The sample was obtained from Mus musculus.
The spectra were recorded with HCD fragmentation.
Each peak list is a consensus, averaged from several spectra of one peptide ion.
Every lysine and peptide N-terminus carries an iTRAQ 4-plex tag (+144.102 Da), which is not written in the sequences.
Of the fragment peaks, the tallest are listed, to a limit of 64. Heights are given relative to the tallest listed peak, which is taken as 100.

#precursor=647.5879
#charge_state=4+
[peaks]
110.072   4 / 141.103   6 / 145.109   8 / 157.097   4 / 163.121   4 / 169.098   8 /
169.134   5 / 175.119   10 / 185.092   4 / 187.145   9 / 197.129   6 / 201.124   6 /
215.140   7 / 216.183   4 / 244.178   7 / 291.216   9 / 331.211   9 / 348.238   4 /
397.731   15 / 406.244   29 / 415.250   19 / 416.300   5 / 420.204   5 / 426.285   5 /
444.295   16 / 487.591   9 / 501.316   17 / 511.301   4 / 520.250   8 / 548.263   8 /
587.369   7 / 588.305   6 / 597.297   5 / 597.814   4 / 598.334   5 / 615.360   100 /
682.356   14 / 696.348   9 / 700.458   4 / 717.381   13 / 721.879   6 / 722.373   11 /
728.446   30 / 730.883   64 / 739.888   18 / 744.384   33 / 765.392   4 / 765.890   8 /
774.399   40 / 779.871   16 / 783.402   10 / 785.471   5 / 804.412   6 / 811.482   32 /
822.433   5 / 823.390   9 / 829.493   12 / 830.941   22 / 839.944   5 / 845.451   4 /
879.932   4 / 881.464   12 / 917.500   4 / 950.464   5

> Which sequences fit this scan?
VSIGNITLSPAVSRHS(ph)PVQMNR
Confidence in the match: probable

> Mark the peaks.
b5 615.36 | y13-98(2+) 730.88 | y14-98(2+) 774.40 | y6 744.38 | b7-18 811.48 | b6 728.45 | y15-98(2+) 830.94 | internal ITLS 415.25 | b4 501.32 | y13(2+) 779.87 | b3 444.30 | y12-98(2+) 682.36 | b7 829.49 | y16-98(2+) 881.46 | y1 175.12 | y14(2+) 823.39 | internal IT-28 187.15 | y18(3+) 696.35 | b2 331.21 | y4 548.26 | y13(3+) 520.25 | intact tag 145.11 | internal PA 169.10 | b1 244.18 | internal IT 215.14 | a5 587.37 | internal PV 197.13 | internal SI 201.12 | internal PA-28 141.10 | b3-18 426.29 | y8-98 950.46 | y3 420.20 | a3 416.30 | internal PV-28 169.13 | b5-17 598.33 | y15(2+) 879.93 | H immonium 110.07 | a1 216.18 | a6 700.46 | internal SP 185.09 | internal SP-28 157.10 | internal PAVSR 511.30

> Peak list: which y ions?
y1, y3, y4, y6, y13, y14, y15 and y18.

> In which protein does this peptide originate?
F-BAR domain only protein 2 (Fcho2, Q3UQN2), residues 379 to 400.